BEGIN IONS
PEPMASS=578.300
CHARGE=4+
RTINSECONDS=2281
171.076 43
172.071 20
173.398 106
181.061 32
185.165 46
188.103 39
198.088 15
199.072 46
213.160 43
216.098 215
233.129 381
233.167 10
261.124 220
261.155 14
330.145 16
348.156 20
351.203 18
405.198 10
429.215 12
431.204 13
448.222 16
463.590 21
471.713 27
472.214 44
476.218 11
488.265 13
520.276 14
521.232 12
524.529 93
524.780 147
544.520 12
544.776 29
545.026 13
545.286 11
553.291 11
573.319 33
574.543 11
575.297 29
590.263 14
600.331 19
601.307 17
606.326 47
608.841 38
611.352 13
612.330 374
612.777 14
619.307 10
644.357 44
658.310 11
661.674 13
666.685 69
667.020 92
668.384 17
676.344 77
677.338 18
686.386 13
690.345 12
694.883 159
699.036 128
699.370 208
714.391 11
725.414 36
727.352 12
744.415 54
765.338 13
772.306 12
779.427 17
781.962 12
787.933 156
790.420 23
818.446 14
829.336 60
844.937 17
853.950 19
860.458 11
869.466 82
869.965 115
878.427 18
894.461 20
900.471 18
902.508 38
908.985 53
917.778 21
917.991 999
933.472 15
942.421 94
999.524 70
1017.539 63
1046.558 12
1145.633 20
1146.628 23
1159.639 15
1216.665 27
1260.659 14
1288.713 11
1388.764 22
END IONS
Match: TNPYPYSVTAAKN[Deamidated]LLTSHGFK, 98%
PTMs: deamidation on N13 | Molecular formula: C106H160N26O32 | Backbone bonds with an ion: 16 of 20 | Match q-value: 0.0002 | Species: Ferrimicrobium acidiphilum
Ion assignments: 351.20 is y3, 488.27 is y4, 575.30 is y5, 676.34 is y6, 902.51 is y8, 1017.54 is y9, 1145.63 is y10, 573.32 is y10++, 1216.67 is y11, 608.84 is y11++, 644.36 is y12++, 1388.76 is y13, 694.88 is y13++, 463.59 is y13+++, 744.42 is y14++, 787.93 is y15++, 869.47 is y16++, 917.99 is y17++, 612.33 is y17+++, 999.52 is y18++, 666.69 is y18+++, 699.04 is y19+++, 524.53 is y19++++, 216.10 is b2, 476.22 is b4, 600.33 is y11-NH3++, 779.43 is y15-NH3++, 860.46 is y16-H2O++, 908.99 is y17-H2O++, 198.09 is b2-H2O, 199.07 is b2-NH3, 188.10 is a2, 448.22 is a4, 233.13 is internal PY-CO, 261.12 is internal PY, 330.15 is internal PYS-H2O, 348.16 is internal PYS, 619.31 is internal PYSVTA, 524.78 is y19++++ iso1, 667.02 is y18+++ iso1, 699.37 is y19+++ iso1, 869.97 is y16++ iso1, 1146.63 is y10 iso1

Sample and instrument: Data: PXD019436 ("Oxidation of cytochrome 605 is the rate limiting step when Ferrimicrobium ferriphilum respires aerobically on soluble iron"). The origin of the sample is Ferrimicrobium acidiphilum DSM 19497. Conditions of this sample: run type: fraction series; strain: DSM 19497; material: cells; fraction: basic reverse phase fraction 03. Cleaved with trypsin. Run on Orbitrap Fusion, fragmented with HCD.